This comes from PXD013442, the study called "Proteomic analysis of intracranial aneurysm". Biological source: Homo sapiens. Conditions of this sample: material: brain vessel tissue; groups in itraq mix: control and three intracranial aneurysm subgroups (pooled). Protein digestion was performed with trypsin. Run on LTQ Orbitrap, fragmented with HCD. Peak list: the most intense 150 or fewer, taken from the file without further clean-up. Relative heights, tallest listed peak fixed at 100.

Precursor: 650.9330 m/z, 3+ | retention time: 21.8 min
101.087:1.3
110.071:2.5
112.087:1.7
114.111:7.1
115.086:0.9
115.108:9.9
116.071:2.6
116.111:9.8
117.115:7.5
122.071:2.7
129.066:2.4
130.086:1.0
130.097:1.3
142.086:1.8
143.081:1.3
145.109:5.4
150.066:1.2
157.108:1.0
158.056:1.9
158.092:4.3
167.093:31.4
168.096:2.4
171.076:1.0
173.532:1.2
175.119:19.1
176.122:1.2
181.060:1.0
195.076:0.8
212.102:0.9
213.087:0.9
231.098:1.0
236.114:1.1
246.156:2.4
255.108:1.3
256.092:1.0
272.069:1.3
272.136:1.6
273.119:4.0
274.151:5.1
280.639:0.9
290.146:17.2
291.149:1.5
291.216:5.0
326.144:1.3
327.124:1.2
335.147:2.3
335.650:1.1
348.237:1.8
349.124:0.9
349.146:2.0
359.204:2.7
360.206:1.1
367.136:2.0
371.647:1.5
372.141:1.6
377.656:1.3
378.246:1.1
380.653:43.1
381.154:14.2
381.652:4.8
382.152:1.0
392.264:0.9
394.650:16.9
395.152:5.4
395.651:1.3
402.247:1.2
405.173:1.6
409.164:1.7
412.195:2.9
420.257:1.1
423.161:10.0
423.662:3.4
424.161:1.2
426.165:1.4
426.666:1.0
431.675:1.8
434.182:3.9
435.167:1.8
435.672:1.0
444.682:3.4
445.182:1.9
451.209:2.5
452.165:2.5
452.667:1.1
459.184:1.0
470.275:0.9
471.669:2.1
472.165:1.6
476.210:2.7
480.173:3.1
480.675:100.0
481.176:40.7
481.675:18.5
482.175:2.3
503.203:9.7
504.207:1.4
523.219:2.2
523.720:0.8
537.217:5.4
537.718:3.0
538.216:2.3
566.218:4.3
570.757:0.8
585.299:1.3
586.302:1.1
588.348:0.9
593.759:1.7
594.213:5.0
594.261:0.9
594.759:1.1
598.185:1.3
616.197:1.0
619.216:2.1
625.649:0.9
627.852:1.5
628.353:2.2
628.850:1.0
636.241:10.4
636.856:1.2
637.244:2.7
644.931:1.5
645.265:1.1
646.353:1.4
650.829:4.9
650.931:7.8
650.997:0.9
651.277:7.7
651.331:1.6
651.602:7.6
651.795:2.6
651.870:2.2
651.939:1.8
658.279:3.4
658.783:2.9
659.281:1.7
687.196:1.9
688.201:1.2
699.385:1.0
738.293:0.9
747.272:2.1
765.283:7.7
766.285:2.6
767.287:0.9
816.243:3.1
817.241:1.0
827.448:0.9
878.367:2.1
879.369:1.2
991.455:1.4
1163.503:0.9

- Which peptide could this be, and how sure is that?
  [iTRAQ4plex]-EC[Carbamidomethyl]C[Carbamidomethyl]H[Carbamidomethyl]GDLLEC[Carbamidomethyl]ADDR [probable]

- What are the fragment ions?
  110.071 is imm H | 112.087 is imm R-17 | 114.111 is reporter ion | 115.108 is reporter ion | 116.111 is reporter ion | 117.115 is reporter ion | 145.109 is tag ion | 157.108 is y1-18 | 158.092 is y1-17 | 175.119 is y1 | 176.122 is y1 iso1 | 246.156 is a1 | 272.136 is y2-18 | 273.119 is y2-17 | 274.151 is b1 | 290.146 is y2 | 291.149 is y2 iso1 | 367.136 is int. H[Carbamidomethyl]GD | 394.650 is b4(2+) | 395.152 is b4(2+) iso1 | 395.651 is b4(2+) iso2 | 405.173 is y3 | 423.161 is b5(2+) | 423.662 is b5(2+) iso1 | 424.161 is b5(2+) iso2 | 434.182 is b2 | 459.184 is y4-17 | 471.669 is b6-18(2+) | 476.210 is y4 | 480.675 is b6(2+) | 481.176 is b6(2+) iso1 | 481.675 is b6(2+) iso2 | 482.175 is b6(2+) iso3 | 537.217 is b7(2+) | 537.718 is b7(2+) iso1 | 538.216 is b7(2+) iso2 | 566.218 is a3 | 593.759 is b8(2+) | 594.213 is b3 | 594.261 is b8(2+) iso1 | 594.759 is b8(2+) iso2 | 619.216 is y5-17 | 636.241 is y5 | 637.244 is y5 iso1 | 644.931 is precursor-18(3+) | 645.265 is precursor-18(3+) iso1 | 650.931 is precursor(3+) | 658.279 is b9(2+) | 658.783 is b9(2+) iso1 | 659.281 is b9(2+) iso2 | 738.293 is b10(2+) | 747.272 is y6-18 | 765.283 is y6 | 766.285 is y6 iso1 | 767.287 is y6 iso2 | 878.367 is y7 | 879.369 is y7 iso1 | 991.455 is y8 | 1163.503 is y10

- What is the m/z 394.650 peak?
  The peak at m/z 394.650 is b4(2+): the first 4 residues (ECCH), charge 2+.

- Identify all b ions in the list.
  b1, b2, b3, b4, b5, b6, b7, b8, b9 and b10.

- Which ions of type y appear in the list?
  y1, y2, y3, y4, y5, y6, y7, y8 and y10.